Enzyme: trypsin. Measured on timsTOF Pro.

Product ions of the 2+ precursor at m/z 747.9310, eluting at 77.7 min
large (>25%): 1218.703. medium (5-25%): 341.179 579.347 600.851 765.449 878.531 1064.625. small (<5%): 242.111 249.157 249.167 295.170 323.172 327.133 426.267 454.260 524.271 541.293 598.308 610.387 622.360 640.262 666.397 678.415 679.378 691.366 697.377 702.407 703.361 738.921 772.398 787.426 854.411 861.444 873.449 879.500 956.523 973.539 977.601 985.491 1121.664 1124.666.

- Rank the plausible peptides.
  YLPGSVISVGYLVK [99%]

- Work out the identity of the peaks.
  242.111 int(PGS)
249.157 a2
341.179 int(PGSV)
454.260 int(PGSVI)
541.293 int(PGSVIS)
579.347 y5
600.851 y12-H2O++
666.397 y13++
678.415 y6
738.921 precursor-H2O++
765.449 y7
878.531 y8
973.539 b10
977.601 y9
1064.625 y10
1121.664 y11
1218.703 y12

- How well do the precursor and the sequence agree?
  The error is -1.3 ppm relative to the theoretical m/z of 747.9320.